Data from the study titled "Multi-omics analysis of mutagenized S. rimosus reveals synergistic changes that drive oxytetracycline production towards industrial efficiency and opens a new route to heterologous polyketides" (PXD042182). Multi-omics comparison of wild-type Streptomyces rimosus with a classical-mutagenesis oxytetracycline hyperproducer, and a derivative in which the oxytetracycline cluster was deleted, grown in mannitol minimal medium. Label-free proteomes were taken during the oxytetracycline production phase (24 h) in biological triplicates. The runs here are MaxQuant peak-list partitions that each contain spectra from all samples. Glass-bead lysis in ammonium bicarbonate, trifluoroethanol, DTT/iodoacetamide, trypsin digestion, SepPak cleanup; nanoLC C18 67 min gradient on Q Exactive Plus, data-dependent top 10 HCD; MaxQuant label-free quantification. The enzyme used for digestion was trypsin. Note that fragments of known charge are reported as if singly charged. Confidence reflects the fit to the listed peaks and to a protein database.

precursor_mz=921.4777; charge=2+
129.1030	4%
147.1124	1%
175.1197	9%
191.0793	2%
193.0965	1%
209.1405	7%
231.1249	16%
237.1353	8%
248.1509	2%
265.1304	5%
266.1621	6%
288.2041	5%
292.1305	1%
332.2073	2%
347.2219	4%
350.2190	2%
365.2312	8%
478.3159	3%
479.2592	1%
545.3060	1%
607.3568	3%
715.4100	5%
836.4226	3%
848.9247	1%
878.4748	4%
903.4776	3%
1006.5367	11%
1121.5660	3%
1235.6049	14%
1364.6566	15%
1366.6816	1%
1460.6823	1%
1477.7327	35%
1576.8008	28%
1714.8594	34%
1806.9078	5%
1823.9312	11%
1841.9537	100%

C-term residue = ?
Residue: arginine (R).

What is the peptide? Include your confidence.
KHVLENDQYGLQEIR
Confidence: confident, 99%

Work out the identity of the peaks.
mz,ion
175.1197,y1
209.1405,internal-HV-CO
237.1353,internal-HV
248.1509,b2-H2O
266.1621,b2
288.2041,y2
292.1305,internal-QY
347.2219,b3-H2O
350.2190,internal-HVL
365.2312,b3
478.3159,b4
479.2592,internal-HVLE
545.3060,y4
607.3568,b5
715.4100,y6
836.4226,b7
848.9247,y14-NH3++
878.4748,y7
1006.5367,y8
1121.5660,y9
1235.6049,y10
1364.6566,y11
1477.7327,y12
1576.8008,y13
1841.9537,p

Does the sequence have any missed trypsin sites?
The count is 1, after K1.

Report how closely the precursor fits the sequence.
m/z calculated: 921.4789. Resulting error: -1.3 ppm.

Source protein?
Sec-independent protein translocase protein TatB (tatB, A0ABY3YZS1), residues 75 to 89.

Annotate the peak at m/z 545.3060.
m/z 545.3060: y4, the last 4 residues (QEIR), charge 1+.